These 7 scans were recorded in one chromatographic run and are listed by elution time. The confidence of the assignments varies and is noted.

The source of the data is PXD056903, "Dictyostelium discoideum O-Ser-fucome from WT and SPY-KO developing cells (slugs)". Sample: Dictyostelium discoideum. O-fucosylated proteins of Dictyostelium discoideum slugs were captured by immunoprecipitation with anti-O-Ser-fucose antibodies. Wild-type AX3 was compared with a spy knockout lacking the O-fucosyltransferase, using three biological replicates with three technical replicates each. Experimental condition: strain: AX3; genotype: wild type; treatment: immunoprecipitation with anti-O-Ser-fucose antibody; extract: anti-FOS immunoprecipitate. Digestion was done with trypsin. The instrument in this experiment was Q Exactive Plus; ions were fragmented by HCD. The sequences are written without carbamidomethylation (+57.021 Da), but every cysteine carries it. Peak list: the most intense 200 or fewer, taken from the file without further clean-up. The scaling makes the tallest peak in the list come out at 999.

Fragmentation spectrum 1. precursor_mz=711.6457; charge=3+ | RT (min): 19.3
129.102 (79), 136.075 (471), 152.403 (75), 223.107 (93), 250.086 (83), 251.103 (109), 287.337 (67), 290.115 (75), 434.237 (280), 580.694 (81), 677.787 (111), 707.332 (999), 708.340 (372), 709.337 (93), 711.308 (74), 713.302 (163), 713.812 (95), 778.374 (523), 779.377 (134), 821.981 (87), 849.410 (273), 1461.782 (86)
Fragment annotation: 136.075 = imm(Y), 223.107 = a2+, 251.103 = b2+, 290.115 = b3-H2O+, 434.237 = y4+, 677.787 = b14++, 707.332 = y7+, 708.340 = y7+ 13C, 713.302 = b15++, 778.374 = y8+, 779.377 = y8+ 13C, 849.410 = y9+
Best candidate: YSGEMDKASEGGAAAGSETSAR isolated at M+1
Probability: 60%

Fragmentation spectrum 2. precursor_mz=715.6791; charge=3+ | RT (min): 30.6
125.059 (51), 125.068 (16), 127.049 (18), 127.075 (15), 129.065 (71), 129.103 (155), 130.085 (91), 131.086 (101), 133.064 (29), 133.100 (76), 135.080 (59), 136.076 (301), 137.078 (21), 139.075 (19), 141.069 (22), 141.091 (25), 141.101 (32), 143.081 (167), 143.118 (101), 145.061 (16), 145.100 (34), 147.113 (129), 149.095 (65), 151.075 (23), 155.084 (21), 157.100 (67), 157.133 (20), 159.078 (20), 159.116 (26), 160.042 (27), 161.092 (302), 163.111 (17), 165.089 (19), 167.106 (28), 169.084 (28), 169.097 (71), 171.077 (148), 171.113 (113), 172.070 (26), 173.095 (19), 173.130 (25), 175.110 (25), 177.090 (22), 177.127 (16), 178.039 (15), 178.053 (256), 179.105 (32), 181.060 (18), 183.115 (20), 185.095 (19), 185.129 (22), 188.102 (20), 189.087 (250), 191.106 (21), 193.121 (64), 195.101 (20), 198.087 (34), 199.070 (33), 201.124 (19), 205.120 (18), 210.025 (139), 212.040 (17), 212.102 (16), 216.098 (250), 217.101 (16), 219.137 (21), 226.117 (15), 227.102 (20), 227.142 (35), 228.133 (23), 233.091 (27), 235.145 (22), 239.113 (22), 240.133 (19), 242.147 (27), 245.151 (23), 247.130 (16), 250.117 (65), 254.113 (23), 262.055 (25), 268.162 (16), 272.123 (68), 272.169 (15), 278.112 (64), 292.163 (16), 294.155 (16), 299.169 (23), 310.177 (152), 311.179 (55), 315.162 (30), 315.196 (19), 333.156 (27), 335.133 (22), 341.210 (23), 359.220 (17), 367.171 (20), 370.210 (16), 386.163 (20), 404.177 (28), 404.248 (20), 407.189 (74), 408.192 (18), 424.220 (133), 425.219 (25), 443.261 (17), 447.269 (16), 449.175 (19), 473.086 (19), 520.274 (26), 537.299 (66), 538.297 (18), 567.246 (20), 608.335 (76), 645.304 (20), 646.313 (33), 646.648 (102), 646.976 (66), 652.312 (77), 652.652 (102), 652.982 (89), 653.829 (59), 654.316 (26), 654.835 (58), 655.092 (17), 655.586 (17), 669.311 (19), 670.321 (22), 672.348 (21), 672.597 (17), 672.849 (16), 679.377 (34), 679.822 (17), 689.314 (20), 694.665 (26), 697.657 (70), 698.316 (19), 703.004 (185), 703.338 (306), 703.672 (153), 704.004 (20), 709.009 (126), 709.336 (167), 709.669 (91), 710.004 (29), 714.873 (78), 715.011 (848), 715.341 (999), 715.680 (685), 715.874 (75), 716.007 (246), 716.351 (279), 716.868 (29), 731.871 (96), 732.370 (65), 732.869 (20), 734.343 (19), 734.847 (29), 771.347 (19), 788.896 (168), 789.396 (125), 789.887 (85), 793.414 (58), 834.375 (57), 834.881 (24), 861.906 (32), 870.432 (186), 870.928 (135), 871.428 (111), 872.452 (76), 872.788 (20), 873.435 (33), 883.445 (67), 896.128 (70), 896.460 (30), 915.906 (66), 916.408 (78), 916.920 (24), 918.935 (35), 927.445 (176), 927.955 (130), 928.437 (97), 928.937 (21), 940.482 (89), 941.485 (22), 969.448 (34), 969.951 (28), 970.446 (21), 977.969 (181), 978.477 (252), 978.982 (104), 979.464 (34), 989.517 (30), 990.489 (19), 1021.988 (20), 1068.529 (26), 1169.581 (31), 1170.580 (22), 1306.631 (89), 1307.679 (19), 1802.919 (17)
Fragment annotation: 129.103 = y1-H2O+, 130.085 = y1-NH3+, 136.076 = imm(Y), 137.078 = imm(Y) 13C, 143.081 = int. AA, 147.113 = y1+, 157.133 = int. AL-CO, 161.092 = a2+, 171.077 = b2-H2O+, 172.070 = int. NG, 185.129 = int. AL, 188.102 = int. TN-CO, 189.087 = b2+, 198.087 = int. TN-H2O, 216.098 = int. TN, 217.101 = int. TN 13C, 228.133 = int. LN, 239.113 = int. HT, 250.117 = int. NY-CO, 272.123 = b3-H2O+, 278.112 = int. NY, 292.163 = y2-H2O+, 294.155 = int. GVH, 299.169 = int. ALN, 310.177 = y2+, 311.179 = y2+ 13C, 333.156 = int. FNA, 335.133 = int. YNG, 367.171 = int. HTQ, 370.210 = int. NAAL, 386.163 = b4-H2O+, 404.177 = b4+, 407.189 = y3-NH3+, 408.192 = y3-NH3+ 13C, 424.220 = y3+, 449.175 = int. NYNG, 520.274 = y4-NH3+, 537.299 = y4+, 567.246 = b5+, 608.335 = y5+, 645.304 = y11-NH3++, 652.312 = y17+++, 652.652 = y17+++ 13C, 652.982 = y17+++ 13C2, 653.829 = y11++, 679.377 = y6+, 709.009 = prec-H2O+++, 715.011 = prec+++, 715.341 = prec+++ 13C, 715.680 = prec+++ 13C2, 731.871 = y13++, 732.370 = y13++ 13C, 732.869 = y13++ 13C2, 788.896 = y14++, 789.396 = y14++ 13C, 793.414 = y7+, 861.906 = y15-NH3++, 870.432 = y15++, 870.928 = y15++ 13C, 871.428 = y15++ 13C2, 918.935 = y16-NH3++, 927.445 = y16++, 940.482 = y8+, 941.485 = y8+ 13C, 969.448 = y17-NH3++, 969.951 = y17-NH3++ 13C, 970.446 = y17-NH3++ 13C2, 977.969 = y17++, 978.477 = y17++ 13C, 978.982 = y17++ 13C2, 1068.529 = y9+, 1169.581 = y10+, 1170.580 = y10+ 13C, 1306.631 = y11+
Best candidate: TSTNYNGVHTQFNAALNYK isolated at M+2
Probability: 99%
Bonds covered: 16 of 18 | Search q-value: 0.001 | From protein: Discoidin-1 subunit D (dscD-1, P02888) | Position in protein: 19-37 | Protein's organism: Dictyostelium discoideum

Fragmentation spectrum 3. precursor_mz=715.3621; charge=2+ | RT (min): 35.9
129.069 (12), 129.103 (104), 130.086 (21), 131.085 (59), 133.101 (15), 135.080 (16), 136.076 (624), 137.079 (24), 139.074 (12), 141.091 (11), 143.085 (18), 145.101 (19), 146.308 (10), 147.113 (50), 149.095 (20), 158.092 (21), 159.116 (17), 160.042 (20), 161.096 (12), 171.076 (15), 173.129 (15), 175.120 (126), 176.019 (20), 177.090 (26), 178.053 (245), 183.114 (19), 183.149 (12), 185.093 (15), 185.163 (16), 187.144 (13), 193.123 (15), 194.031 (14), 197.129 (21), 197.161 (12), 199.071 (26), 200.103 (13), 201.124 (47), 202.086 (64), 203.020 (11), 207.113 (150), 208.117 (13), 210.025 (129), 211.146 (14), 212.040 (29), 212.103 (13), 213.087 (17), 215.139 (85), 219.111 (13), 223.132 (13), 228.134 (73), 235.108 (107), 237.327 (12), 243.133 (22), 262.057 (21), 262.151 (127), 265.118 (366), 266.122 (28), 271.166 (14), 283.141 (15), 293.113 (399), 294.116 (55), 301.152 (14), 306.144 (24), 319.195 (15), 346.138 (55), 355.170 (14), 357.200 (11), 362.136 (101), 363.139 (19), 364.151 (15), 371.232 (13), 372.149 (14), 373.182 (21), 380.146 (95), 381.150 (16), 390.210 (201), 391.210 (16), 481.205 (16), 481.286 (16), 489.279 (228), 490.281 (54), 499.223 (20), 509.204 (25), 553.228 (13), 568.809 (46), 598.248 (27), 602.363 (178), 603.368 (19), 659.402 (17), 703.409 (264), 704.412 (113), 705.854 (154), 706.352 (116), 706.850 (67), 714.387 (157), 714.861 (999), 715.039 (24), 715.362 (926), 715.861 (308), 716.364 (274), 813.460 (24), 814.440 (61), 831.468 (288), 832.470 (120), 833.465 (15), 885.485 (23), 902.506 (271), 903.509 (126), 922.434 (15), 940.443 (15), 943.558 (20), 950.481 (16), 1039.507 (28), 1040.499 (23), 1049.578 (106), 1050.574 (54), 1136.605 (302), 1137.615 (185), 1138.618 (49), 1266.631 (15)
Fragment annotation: 136.076 = imm(Y), 137.079 = imm(Y) 13C, 158.092 = y1-NH3+, 175.120 = y1+, 187.144 = int. TL-CO, 197.129 = int. TL-H2O, 200.103 = int. AQ, 207.113 = int. SF-CO, 208.117 = int. SF-CO 13C, 215.139 = int. TL, 219.111 = int. FA, 228.134 = int. VQ, 235.108 = int. SF, 262.151 = y2+, 265.118 = a2+, 266.122 = a2+ 13C, 283.141 = int. AQT-H2O, 293.113 = b2+, 294.116 = b2+ 13C, 301.152 = int. AQT, 306.144 = int. SFA, 346.138 = int. ESF-H2O, 362.136 = b3-H2O+, 363.139 = b3-H2O+ 13C, 364.151 = int. ESF, 373.182 = y3-NH3+, 380.146 = b3+, 381.150 = b3+ 13C, 390.210 = y3+, 391.210 = y3+ 13C, 489.279 = y4+, 490.281 = y4+ 13C, 509.204 = b4-H2O+, 568.809 = y10++, 598.248 = b5+, 602.363 = y5+, 603.368 = y5+ 13C, 703.409 = y6+, 704.412 = y6+ 13C, 705.854 = prec-H2O++, 706.352 = prec-H2O++ 13C, 706.850 = prec-H2O++ 13C2, 714.861 = prec++, 715.362 = prec++ 13C, 715.861 = prec++ 13C2, 716.364 = prec++ 13C3, 813.460 = y7-H2O+, 814.440 = y7-NH3+, 831.468 = y7+, 832.470 = y7+ 13C, 885.485 = y8-NH3+, 902.506 = y8+, 903.509 = y8+ 13C, 922.434 = b8-H2O+, 940.443 = b8+, 1039.507 = b9+, 1049.578 = y9+, 1050.574 = y9+ 13C, 1136.605 = y10+, 1137.615 = y10+ 13C, 1138.618 = y10+ 13C2
Best candidate: YESFAQTLVQSR isolated at M+1
Probability: 99%
Bonds covered: 10 of 11 | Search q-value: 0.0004 | From protein: Cell division cycle protein 48 (cdcD, P90532) | Position in protein: 754-765 | Protein's organism: Dictyostelium discoideum

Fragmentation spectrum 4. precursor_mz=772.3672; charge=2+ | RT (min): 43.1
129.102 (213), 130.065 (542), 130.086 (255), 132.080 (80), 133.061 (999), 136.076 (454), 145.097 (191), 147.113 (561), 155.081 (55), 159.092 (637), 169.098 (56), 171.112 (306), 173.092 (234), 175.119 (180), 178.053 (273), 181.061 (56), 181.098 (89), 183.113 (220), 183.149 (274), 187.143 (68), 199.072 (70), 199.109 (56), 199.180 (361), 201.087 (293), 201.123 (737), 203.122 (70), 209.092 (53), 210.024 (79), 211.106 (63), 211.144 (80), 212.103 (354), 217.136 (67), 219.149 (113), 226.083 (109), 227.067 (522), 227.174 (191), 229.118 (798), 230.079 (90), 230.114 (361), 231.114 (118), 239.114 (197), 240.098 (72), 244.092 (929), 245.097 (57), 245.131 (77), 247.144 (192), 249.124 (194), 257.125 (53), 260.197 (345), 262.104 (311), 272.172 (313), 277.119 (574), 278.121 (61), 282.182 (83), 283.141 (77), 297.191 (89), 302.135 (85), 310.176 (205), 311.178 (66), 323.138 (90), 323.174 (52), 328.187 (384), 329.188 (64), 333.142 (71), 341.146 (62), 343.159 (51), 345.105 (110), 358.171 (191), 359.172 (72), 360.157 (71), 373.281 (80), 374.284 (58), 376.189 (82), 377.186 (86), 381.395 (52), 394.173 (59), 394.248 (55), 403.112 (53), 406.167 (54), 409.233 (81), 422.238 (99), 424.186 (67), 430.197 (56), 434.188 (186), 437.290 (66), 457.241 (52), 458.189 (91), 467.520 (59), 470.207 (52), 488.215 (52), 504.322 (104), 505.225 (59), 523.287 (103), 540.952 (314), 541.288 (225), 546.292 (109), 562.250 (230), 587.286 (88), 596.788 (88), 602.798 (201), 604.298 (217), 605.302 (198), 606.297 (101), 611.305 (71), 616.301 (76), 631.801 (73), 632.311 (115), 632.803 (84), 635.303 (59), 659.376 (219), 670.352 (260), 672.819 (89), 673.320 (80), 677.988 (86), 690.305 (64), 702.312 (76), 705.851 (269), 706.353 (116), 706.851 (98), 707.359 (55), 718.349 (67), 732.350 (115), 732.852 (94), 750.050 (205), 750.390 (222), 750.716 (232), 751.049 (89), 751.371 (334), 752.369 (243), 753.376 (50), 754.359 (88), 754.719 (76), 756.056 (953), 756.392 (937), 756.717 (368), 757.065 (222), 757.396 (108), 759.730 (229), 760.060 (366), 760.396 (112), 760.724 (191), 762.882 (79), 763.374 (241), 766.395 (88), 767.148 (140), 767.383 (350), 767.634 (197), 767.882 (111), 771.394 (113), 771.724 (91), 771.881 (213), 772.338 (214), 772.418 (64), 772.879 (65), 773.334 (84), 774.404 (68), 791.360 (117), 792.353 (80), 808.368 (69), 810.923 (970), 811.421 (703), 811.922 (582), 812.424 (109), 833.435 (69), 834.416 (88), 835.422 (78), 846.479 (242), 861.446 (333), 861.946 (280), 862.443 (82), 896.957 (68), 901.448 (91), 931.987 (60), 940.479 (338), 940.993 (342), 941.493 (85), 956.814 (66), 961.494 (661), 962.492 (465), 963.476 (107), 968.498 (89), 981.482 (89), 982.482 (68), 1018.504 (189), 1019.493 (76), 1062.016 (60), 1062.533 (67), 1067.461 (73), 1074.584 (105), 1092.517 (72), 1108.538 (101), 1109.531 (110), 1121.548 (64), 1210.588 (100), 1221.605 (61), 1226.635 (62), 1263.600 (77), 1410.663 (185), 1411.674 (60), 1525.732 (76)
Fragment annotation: 133.061 = y1+, 201.123 = a2+, 211.106 = b2-H2O+, 229.118 = b2+, 244.092 = y2-H2O+, 245.097 = y2-H2O+ 13C, 262.104 = y2+, 302.135 = int. TAE, 310.176 = b3-H2O+, 311.178 = b3-H2O+ 13C, 328.187 = b3+, 329.188 = b3+ 13C, 333.142 = y3+, 358.171 = int. TQQ, 359.172 = int. FTQ-H2O, 376.189 = int. VFE, 377.186 = int. FTQ, 424.186 = int. FEF, 430.197 = int. QTAE, 434.188 = y4+, 457.241 = b4-H2O+, 562.250 = y5+, 604.298 = b5+, 605.302 = b5+ 13C, 690.305 = y6+, 751.371 = b6+, 752.369 = b6+ 13C, 753.376 = b6+ 13C2, 791.360 = y7+, 834.416 = b7-H2O+, 835.422 = b7-H2O+ 13C, 1067.461 = y9+, 1108.538 = b9+, 1263.600 = b11-NH3+
Best candidate: EVVFEFTQQTAEN isolated at M+2
Probability: 90%
Bonds covered: 11 of 12 | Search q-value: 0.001 | From protein: Small ribosomal subunit protein eS7 (rps7, Q54I41) | Position in protein: 181-193 | Protein's organism: Dictyostelium discoideum

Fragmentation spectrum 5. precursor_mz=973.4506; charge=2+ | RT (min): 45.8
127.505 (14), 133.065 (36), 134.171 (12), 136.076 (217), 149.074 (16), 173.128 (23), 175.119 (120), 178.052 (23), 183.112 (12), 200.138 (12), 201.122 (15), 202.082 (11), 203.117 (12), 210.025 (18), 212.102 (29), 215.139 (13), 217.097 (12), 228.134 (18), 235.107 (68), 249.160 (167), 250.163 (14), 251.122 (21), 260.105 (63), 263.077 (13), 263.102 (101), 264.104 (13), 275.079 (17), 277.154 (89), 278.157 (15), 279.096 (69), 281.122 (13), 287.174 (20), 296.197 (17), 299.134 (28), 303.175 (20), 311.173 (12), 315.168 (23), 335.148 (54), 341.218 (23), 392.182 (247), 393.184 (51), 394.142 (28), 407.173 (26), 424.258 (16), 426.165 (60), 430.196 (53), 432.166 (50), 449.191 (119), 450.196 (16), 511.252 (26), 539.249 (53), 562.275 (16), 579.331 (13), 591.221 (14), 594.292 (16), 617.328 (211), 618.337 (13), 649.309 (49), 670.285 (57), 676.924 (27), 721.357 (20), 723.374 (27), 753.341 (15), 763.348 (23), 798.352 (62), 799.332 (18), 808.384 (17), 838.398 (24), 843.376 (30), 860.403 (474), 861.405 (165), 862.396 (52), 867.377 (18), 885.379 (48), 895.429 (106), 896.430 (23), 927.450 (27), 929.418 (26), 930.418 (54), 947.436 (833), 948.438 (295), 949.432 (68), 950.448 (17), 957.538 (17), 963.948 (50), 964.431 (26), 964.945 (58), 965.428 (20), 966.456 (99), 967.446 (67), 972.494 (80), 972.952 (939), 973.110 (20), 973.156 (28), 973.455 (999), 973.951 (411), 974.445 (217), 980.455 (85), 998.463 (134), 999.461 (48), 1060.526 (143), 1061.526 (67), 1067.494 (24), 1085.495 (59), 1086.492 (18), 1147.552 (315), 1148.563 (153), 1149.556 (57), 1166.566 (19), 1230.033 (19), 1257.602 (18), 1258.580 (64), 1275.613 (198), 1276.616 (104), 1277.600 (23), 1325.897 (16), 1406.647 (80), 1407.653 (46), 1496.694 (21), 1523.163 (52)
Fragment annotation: 136.076 = imm(Y), 173.128 = int. SI-CO, 175.119 = y1+, 183.112 = int. SI-H2O, 200.138 = int. LN-CO, 201.122 = int. SI, 202.082 = int. NS, 212.102 = int. PN, 228.134 = int. LN, 235.107 = int. DF-CO, 249.160 = a2+, 250.163 = a2+ 13C, 260.105 = int. MQ, 263.102 = int. DF, 264.104 = int. DF 13C, 275.079 = int. NC, 277.154 = b2+, 278.157 = b2+ 13C, 279.096 = int. YD, 281.122 = int. SPN-H2O, 299.134 = int. SPN, 315.168 = int. NSL, 335.148 = y2+, 392.182 = b3+, 393.184 = b3+ 13C, 394.142 = int. DFM, 407.173 = int. FMQ, 426.165 = int. YDF, 432.166 = y3-NH3+, 449.191 = y3+, 450.196 = y3+ 13C, 511.252 = a4+, 539.249 = b4+, 562.275 = y4+, 649.309 = y5+, 670.285 = b5+, 763.348 = y6+, 798.352 = b6+, 843.376 = y7-NH3+, 860.403 = y7+, 861.405 = y7+ 13C, 867.377 = b7-H2O+, 885.379 = b7+, 929.418 = y8-H2O+, 930.418 = y8-NH3+, 947.436 = y8+, 948.438 = y8+ 13C, 963.948 = prec-H2O++, 964.431 = prec-NH3++, 972.952 = prec++, 973.455 = prec++ 13C, 973.951 = prec++ 13C2, 974.445 = prec++ 13C3, 980.455 = b8-H2O+, 998.463 = b8+, 999.461 = b8+ 13C, 1060.526 = y9+, 1061.526 = y9+ 13C, 1067.494 = b9-H2O+, 1085.495 = b9+, 1086.492 = b9+ 13C, 1147.552 = y10+, 1148.563 = y10+ 13C, 1257.602 = y11-H2O+, 1258.580 = y11-NH3+, 1275.613 = y11+, 1276.616 = y11+ 13C, 1406.647 = y12+, 1407.653 = y12+ 13C, 1496.694 = b13+
Best candidate: LYDFMQSISPNSLNCR isolated at M+1
Probability: 99%
Bonds covered: 14 of 15 | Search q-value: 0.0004 | From protein: Nuclear pore complex protein nup54 (nup54, Q55BX5) | Position in protein: 204-219 | Protein's organism: Dictyostelium discoideum

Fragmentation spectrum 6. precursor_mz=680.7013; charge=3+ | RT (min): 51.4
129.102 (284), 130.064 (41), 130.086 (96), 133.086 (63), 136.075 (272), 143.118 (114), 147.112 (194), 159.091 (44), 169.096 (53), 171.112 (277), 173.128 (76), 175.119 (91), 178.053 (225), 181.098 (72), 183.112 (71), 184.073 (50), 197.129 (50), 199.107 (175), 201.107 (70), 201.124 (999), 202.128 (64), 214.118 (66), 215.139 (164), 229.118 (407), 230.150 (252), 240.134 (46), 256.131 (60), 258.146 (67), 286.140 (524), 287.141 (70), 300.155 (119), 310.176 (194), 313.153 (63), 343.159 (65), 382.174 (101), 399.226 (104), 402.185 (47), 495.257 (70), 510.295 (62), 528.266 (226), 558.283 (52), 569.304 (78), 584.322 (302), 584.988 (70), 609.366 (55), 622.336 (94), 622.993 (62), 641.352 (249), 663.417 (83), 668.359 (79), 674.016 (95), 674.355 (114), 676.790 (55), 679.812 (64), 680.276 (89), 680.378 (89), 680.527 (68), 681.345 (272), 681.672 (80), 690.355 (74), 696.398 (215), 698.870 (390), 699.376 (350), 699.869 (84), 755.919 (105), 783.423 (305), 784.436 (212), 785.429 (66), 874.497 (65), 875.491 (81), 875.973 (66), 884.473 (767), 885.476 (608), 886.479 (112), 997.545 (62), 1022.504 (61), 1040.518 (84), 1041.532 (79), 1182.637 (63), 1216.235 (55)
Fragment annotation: 129.102 = y1-H2O+, 130.086 = y1-NH3+, 136.075 = imm(Y), 143.118 = int. LG-CO, 147.112 = y1+, 171.112 = int. LG, 181.098 = int. PT-H2O, 197.129 = int. IT-H2O, 199.107 = int. PT, 201.124 = a2+, 202.128 = a2+ 13C, 215.139 = int. IT, 229.118 = b2+, 258.146 = a3+, 286.140 = b3+, 287.141 = b3+ 13C, 300.155 = int. GLE, 310.176 = y2+, 313.153 = int. PTN, 399.226 = b4+, 510.295 = y4+, 528.266 = b5+, 609.366 = y5+, 641.352 = b6+, 674.016 = prec-NH3+++, 674.355 = prec-NH3+++ 13C, 690.355 = y13-NH3++, 696.398 = y6+, 698.870 = y13++, 699.376 = y13++ 13C, 783.423 = y7+, 884.473 = y8+, 885.476 = y8+ 13C, 886.479 = y8+ 13C2, 997.545 = y9+, 1022.504 = b10-H2O+, 1040.518 = b10+
Best candidate: DLGLEIPTNSITSSVSLYK isolated at M+3
Probability: 99%
Bonds covered: 13 of 18 | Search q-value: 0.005 | From protein: Nuclear pore complex protein DDB_G0274915 (DDB_G0274915, Q555D2) | Position in protein: 460-478 | Protein's organism: Dictyostelium discoideum

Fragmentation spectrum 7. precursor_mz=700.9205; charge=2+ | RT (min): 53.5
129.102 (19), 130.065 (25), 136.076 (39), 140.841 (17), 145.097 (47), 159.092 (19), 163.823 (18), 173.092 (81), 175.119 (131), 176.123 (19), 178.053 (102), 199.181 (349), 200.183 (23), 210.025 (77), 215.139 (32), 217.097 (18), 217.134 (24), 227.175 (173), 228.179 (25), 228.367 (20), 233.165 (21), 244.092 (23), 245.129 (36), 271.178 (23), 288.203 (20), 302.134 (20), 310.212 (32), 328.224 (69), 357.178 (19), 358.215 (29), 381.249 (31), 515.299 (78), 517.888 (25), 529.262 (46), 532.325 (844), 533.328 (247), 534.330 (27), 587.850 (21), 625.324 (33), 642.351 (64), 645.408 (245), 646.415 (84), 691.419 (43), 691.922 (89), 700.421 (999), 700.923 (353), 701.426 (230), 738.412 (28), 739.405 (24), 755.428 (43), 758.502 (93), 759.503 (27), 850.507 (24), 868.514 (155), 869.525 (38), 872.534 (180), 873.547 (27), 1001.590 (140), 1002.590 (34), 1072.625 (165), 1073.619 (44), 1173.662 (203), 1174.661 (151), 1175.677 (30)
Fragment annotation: 145.097 = int. TA-CO, 173.092 = int. TA, 175.119 = y1+, 176.123 = y1+ 13C, 199.181 = a2+, 200.183 = a2+ 13C, 215.139 = int. LT, 217.134 = int. PF-CO, 227.175 = b2+, 228.179 = b2+ 13C, 244.092 = int. EN, 245.129 = int. PF, 271.178 = y2-NH3+, 288.203 = y2+, 302.134 = int. TAE, 310.212 = b3-H2O+, 328.224 = b3+, 357.178 = int. ENL, 358.215 = int. IPF, 381.249 = b4-H2O+, 515.299 = y4-NH3+, 532.325 = y4+, 533.328 = y4+ 13C, 534.330 = y4+ 13C2, 625.324 = b6-NH3+, 642.351 = b6+, 645.408 = y5+, 646.415 = y5+ 13C, 691.419 = prec-H2O++, 691.922 = prec-H2O++ 13C, 700.421 = prec++, 700.923 = prec++ 13C, 701.426 = prec++ 13C2, 738.412 = b7-NH3+, 755.428 = b7+, 758.502 = y6+, 759.503 = y6+ 13C, 850.507 = b8-H2O+, 868.514 = b8+, 869.525 = b8+ 13C, 872.534 = y7+, 1001.590 = y8+, 1002.590 = y8+ 13C, 1072.625 = y9+, 1073.619 = y9+ 13C, 1173.662 = y10+, 1174.661 = y10+ 13C
Best candidate: ILTAENLIPFLR isolated at M+1
Probability: 99%
Bonds covered: 9 of 11 | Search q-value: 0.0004 | From protein: Proteasomal ubiquitin receptor ADRM1 homolog (adrm1-1, Q556N5) | Position in protein: 190-201 | Protein's organism: Dictyostelium discoideum